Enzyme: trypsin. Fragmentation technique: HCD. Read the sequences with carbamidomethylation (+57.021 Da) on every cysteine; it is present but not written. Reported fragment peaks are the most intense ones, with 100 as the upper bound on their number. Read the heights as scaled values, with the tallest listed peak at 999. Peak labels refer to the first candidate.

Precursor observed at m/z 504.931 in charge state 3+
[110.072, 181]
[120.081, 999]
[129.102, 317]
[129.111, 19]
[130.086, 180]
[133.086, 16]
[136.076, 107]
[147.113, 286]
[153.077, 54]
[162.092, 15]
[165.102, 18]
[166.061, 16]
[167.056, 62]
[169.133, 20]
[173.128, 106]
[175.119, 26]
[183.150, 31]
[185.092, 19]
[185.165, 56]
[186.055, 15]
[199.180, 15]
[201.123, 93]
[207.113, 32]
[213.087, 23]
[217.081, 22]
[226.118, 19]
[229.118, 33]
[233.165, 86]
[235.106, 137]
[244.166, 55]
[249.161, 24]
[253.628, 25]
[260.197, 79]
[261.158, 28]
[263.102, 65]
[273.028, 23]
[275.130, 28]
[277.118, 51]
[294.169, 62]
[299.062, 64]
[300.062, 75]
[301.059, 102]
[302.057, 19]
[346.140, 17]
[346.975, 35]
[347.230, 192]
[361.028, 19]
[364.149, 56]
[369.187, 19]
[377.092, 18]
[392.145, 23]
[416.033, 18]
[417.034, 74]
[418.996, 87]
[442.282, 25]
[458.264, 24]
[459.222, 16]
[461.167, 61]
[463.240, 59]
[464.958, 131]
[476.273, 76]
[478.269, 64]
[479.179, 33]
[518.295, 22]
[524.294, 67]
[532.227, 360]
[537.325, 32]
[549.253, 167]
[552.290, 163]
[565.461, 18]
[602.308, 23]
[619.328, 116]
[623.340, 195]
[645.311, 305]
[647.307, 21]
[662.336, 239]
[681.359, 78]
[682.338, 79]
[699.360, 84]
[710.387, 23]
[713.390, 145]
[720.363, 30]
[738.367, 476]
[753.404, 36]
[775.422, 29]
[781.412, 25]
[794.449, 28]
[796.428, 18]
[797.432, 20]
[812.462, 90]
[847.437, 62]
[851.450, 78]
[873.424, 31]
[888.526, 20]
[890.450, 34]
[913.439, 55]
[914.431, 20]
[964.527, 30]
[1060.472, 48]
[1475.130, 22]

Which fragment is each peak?
147.113 y1
260.197 y2
347.230 y3
476.273 y4
623.340 y5
738.367 y6
851.450 y7
964.527 y8
549.253 b4
275.130 b4(2+)
662.336 b5
775.422 b6
890.450 b7
129.102 y1-H2O
130.086 y1-NH3
458.264 y4-H2O
532.227 b4-NH3
645.311 b5-NH3
873.424 b7-NH3
153.077 a1
173.128 SL-CO internal
185.092 PD-CO internal
201.123 SL internal
213.087 PD internal
217.081 ES internal
229.118 DL internal
235.106 DF-CO internal
263.102 DF internal
277.118 FE internal
346.140 FES-H2O internal
364.149 FES internal
369.187 RPD internal
392.145 DFE internal
479.179 DFES internal
110.072 immonium H
120.081 immonium F

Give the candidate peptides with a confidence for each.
{"[Carbamyl]-HRPDLLDFESLK": 0.99}

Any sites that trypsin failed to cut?
Missed sites: 0.

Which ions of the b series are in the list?
b4, b5, b6 and b7.

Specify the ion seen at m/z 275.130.
m/z 275.130 is labelled b4(2+), which refers to the first 4 residues (HRPD), charge 2+.

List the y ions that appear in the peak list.
y1, y2, y3, y4, y5, y6, y7 and y8.